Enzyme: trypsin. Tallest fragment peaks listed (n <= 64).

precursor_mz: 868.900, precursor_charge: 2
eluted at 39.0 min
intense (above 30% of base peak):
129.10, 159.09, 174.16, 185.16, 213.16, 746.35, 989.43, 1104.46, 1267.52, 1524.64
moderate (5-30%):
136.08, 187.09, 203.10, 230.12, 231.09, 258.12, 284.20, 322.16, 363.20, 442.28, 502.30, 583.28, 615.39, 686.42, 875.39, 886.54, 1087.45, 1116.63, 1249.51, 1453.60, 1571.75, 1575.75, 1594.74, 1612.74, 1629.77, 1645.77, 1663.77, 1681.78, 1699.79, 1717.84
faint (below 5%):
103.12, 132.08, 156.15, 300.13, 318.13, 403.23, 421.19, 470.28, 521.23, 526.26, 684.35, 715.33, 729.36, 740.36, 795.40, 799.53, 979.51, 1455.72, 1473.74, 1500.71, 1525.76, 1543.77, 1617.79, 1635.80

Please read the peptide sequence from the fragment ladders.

Precursor m/z 868.900 at 2+ works out to 1735.785 Da neutral mass.

y series, read from the C-terminus, beginning at water plus a proton (19.018):
y? 363.20: +344.18 = a gap that this step does not resolve
y? 526.26: +163.06 = Y
y? 583.28: +57.02 = G
y? 746.35: +163.07 = Y
y? 875.39: +129.04 = E
y? 989.43: +114.04 = N
y? 1104.46: +115.03 = D
y? 1267.52: +163.06 = Y
y? 1453.60: +186.08 = W
y? 1524.64: +71.04 = A
Remainder from the last y ion to MH+: 212.15 = a gap that fits L/I + V (order open)

Stepping through the b ions from the N-terminus, beginning from a proton (1.007):
b2 213.16: +212.15 = a gap that fits L/I + V (order open)
b3 284.20: +71.04 = A
b4 470.28: +186.08 = W

Putting the steps together: <gap 212.15>AWYDNEYGY<gap 344.18>. This is not a full sequence.

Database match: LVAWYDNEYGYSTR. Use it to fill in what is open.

Gap 212.15 -> LV (212.152)
Gap 344.18 -> STR (344.181)
Peptide mass: 1735.784 Da (calculated).

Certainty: very strong
Matched peaks: y(10) 1267.52, y(9) 1104.46, a(2) 185.16, y(8) 989.43, b(2) 213.16, y(12) 1524.64, y(6) 746.35, immonium W 159.09, y(11) 1453.60, b(3) 284.20, y(5) 583.28, AW internal 258.12, y(7) 875.39, y(3) 363.20, immonium Y 136.08, a(4) 442.28, y(10)-H2O 1249.51, y(4) 526.26, b(4) 470.28, AWY internal 421.19